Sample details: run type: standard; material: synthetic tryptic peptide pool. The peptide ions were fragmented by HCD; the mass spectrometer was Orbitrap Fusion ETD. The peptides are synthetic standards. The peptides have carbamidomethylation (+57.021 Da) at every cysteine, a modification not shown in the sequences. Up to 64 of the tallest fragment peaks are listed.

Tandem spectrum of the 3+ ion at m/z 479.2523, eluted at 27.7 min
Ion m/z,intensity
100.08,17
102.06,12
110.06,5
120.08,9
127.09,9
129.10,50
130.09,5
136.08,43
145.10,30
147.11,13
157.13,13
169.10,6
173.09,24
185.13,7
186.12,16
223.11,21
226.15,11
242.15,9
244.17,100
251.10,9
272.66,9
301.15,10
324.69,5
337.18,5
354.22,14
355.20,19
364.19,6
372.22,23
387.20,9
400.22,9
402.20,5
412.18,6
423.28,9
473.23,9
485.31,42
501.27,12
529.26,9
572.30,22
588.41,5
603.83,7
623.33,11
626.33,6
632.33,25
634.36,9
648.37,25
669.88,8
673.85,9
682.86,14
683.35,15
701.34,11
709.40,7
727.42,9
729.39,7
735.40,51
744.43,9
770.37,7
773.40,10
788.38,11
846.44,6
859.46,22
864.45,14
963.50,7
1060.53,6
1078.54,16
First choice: ATGKDVESYLQPK (0.99)
Modified residues: none; Molecular formula: C63H102N16O22; Calculated mass: 1434.7355 Da; Error: -0.3 ppm; Explained intensity: 76%; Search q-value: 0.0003
Marked peaks:
- Imm-E, 102.06
- y1-H2O, 129.10
- y1-NH3, 130.09
- Imm-Y, 136.08
- a2, 145.10
- y1, 147.11
- b2, 173.09
- internal GK, 186.12
- internal SY-CO, 223.11
- y2-H2O, 226.15
- internal LQ, 242.15
- y2, 244.17
- internal SY, 251.10
- internal GKD, 301.15
- y5²⁺, 324.69
- y3-H2O, 354.22
- y3-NH3, 355.20
- internal SYL, 364.19
- y3, 372.22
- internal GKDV, 400.22
- internal TGKD, 402.20
- y4, 485.31
- b6, 572.30
- y10²⁺, 603.83
- y11-H2O²⁺, 623.33
- y11²⁺, 632.33
- y5, 648.37
- y12-H2O²⁺, 673.85
- y12²⁺, 682.86
- y12²⁺ isotope, 683.35
- b7, 701.34
- y6, 735.40
- b8-H2O, 770.37
- b8, 788.38
- y7-H2O, 846.44
- y7, 864.45
- y9-H2O, 1060.53
- y9, 1078.54